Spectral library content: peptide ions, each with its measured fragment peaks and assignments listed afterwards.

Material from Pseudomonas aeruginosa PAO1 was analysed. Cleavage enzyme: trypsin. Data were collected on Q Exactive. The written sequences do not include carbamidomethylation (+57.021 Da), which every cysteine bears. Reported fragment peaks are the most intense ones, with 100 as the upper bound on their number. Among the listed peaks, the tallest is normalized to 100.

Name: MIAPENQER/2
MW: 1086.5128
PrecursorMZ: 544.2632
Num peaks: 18
169.097 3 AP internal
172.116 19
175.120 5 y1
217.137 100 a2
227.105 4 PE internal
245.132 34 b2
257.504 3
296.518 4
386.682 44 y6++
482.140 5
534.246 5
546.266 18 y4
675.310 8 y5
772.356 71 y6
843.392 54 y7
845.437 8
865.723 5
956.480 5 y8
Confidence: 99%

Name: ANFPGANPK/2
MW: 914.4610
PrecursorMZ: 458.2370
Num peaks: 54
152.034 3
155.081 4 PG internal
158.092 6 a2
169.061 26 b2-NH3
175.086 1
175.119 1
186.087 82 b2
217.097 1
217.133 2 FP-CO internal
226.119 7 PGA internal
226.154 7 y2-H2O
234.123 6 NF-CO internal
243.109 2 GAN internal
244.165 25 y2
245.130 1 FP internal
262.118 1 NF internal
270.124 1
271.106 1
288.134 15
292.163 31 y6++
295.140 4
296.163 2
305.156 1
306.143 1
312.166 5
313.189 3
316.128 3 b3-NH3
323.135 7
333.155 6 b3
340.161 36 PGAN internal
341.177 6
358.208 8 y3
365.697 3 y7++
385.184 2
412.218 2 y4-NH3
412.848 1
420.188 2
429.245 4 y4
437.215 3 PGANP internal
442.209 2
451.231 2
455.224 2
469.240 3 y5-NH3
470.193 1
486.267 30 y5
487.216 1
487.280 7
548.274 1
565.309 5
566.295 6 y6-NH3
583.319 100 y6
619.306 1
712.377 1
730.387 13 y7
Confidence: 99%